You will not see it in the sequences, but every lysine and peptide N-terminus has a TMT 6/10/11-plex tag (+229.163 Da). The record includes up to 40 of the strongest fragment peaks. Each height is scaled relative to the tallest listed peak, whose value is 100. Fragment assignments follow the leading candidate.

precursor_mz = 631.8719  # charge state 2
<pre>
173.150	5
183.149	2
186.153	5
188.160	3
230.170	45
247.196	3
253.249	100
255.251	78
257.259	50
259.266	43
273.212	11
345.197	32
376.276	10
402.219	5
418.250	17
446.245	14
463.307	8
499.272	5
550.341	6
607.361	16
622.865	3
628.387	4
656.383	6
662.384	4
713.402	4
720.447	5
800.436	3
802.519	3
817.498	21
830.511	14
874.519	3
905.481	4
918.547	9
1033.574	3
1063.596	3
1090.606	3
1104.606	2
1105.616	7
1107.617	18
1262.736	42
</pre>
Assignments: 230.170 = cleaved tag, 345.197 = b1, 376.276 = y1, 418.250 = a2, 446.245 = b2, 463.307 = y2, 550.341 = y3, 607.361 = y4, 622.865 = p-H2O(2+), 628.387 = a4, 656.383 = b4, 713.402 = b5, 720.447 = y5, 800.436 = b6, 817.498 = y6, 918.547 = y7, 1262.736 = p
What it could be:
1. DTPLGSSK: 0.99
Mods: only the fixed ones; Formula: C49[13C]8H97N11[15N]2O18; Intensity explained: 40%; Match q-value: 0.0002; Protein match: Pectin acetylesterase (KIW84_043262, A0A9D4XHF5); Residues: 85-92; Protein's organism: Pisum sativum; Residues the ladder does not order: none

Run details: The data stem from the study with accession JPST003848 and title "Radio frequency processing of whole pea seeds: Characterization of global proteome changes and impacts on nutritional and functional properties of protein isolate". This one is from Lathyrus oleraceus subsp. oleraceus. Conditions of this sample: material: seed protein isolate. Proteins were digested with trypsin. Data were collected on Q Exactive.